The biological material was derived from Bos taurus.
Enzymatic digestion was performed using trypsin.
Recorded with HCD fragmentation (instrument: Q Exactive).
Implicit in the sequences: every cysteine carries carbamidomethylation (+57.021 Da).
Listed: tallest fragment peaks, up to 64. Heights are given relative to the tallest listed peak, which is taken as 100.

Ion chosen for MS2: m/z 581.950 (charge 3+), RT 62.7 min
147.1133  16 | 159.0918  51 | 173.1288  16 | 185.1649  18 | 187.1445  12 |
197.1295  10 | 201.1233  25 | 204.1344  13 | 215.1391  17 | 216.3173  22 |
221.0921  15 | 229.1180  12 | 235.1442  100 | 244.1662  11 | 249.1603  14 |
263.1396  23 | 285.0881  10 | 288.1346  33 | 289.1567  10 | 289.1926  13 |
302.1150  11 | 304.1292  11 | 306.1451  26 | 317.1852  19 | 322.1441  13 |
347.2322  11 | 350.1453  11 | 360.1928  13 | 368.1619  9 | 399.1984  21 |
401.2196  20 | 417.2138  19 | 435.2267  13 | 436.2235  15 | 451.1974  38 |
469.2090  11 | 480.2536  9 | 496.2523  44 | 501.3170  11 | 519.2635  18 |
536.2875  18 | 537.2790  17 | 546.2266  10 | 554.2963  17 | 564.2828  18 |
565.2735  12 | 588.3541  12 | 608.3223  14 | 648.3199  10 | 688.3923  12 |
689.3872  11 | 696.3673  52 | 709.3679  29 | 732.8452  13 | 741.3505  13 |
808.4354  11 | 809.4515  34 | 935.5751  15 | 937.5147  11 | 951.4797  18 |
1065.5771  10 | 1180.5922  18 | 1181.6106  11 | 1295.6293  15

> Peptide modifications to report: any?
Yes. Present: deamidation on N5.

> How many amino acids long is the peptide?
The peptide has 15 residues.

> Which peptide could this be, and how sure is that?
{"VYWDN[Deamidated]GAQIISPHDK": "98%"}

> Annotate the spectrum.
[(147.1133, "y1"), (159.0918, "immonium W"), (235.1442, "a2"), (263.1396, "b2"), (350.1453, "internal PHD"), (399.1984, "y3"), (496.2523, "y4"), (546.2266, "b4-H2O"), (565.2735, "y5-H2O"), (648.3199, "y12++"), (696.3673, "y6"), (732.8452, "b13-H2O++"), (741.3505, "y13++"), (809.4515, "y7"), (937.5147, "y8"), (1065.5771, "y10"), (1180.5922, "y11"), (1295.6293, "y12")]

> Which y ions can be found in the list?
y1, y3, y4, y6, y7, y8, y10, y11, y12 and y13.

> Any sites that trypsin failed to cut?
Missed cleavages: none.

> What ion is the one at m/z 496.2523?
The m/z 496.2523 peak is y4, meaning the last 4 residues (PHDK), charge 1+.